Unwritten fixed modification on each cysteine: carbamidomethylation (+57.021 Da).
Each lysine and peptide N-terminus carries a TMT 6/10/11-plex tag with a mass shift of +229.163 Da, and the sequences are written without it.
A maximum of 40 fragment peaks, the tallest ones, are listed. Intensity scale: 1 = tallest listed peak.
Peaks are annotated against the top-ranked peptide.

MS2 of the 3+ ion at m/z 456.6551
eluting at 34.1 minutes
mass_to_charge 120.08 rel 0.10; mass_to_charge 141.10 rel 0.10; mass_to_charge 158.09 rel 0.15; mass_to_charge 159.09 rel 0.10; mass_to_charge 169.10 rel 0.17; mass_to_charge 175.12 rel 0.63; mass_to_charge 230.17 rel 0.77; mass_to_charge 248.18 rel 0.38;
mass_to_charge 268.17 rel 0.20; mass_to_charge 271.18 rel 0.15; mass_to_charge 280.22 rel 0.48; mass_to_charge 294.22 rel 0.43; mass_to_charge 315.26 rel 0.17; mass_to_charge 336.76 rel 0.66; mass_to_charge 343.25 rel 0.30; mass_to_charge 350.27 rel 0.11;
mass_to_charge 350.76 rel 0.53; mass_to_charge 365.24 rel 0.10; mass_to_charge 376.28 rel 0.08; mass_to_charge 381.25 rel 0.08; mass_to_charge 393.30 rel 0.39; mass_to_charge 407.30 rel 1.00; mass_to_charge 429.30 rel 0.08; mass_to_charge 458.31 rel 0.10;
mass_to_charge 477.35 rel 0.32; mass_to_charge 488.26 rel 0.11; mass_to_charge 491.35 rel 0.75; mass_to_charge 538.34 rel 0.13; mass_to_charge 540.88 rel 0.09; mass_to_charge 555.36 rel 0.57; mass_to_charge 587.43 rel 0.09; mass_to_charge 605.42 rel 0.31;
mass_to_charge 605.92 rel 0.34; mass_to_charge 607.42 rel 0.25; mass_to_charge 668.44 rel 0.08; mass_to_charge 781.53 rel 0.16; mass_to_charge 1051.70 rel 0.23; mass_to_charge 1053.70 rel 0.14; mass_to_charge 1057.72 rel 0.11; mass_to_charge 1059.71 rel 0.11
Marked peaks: y1 175.12; y4 458.31; y5 555.36; y6 668.44; y7 781.53; b1 587.43; b1++ 294.22; b2++ 350.76; b3++ 407.30; b5++ 491.35; b6++ 540.88; y1-NH3 158.09; y2-NH3 271.18; y5-NH3 538.34; int PA-CO 141.10; int PA 169.10; int PAV 268.17; int LPAV 381.25; intact tag 230.17
Sequence: KLLPAVLR [0.99]
Molecular formula: C59[13C]8H120N14[15N]2O13 | Precursor mass error: +0.4 ppm | Explained intensity: 56% | Backbone bonds with an ion: 7 of 7 | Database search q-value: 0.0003 | Taxon: Rattus norvegicus | Observed mass: 1366.943 Da

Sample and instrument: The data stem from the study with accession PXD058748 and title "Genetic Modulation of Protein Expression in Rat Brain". Species: Rattus norvegicus. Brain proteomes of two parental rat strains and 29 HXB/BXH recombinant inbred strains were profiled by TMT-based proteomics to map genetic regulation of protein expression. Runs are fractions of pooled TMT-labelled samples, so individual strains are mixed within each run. Conditions of this sample: material: whole brain. The digesting enzyme was trypsin. Instrument: Orbitrap Fusion (fragmentation by HCD).